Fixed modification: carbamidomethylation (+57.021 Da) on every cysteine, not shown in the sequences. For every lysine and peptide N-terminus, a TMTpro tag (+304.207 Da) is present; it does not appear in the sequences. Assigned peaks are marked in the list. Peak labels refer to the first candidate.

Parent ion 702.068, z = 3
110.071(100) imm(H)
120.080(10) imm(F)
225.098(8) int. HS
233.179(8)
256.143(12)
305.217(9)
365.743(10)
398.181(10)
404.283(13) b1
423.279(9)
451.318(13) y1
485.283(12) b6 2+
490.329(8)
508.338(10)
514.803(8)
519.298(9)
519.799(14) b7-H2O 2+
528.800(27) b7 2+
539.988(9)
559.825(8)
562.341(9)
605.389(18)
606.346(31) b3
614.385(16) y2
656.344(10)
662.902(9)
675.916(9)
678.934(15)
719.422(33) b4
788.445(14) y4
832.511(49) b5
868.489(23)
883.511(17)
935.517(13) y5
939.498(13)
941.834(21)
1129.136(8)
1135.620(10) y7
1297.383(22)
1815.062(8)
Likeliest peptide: VSDILHSIFSSYK
Confidence: 99%
PTMs: only the fixed ones
Monoisotopic mass: 2103.1861 Da
Bond coverage: 10 of 12
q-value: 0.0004
Protein match: Importin-5 (IPO5, O00410)
Species: Homo sapiens
Neutral mass: 2103.182 Da
Residues the ladder does not order: S2-D3

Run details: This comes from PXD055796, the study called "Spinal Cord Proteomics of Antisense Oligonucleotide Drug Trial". The sample originates from Homo sapiens. Sample details: run type: fraction series; material: spinal cord tissue; extract: high-pH reversed-phase peptide fraction; fraction: 57. The proteins were cleaved with trypsin. Recorded with HCD fragmentation (instrument: Orbitrap Astral).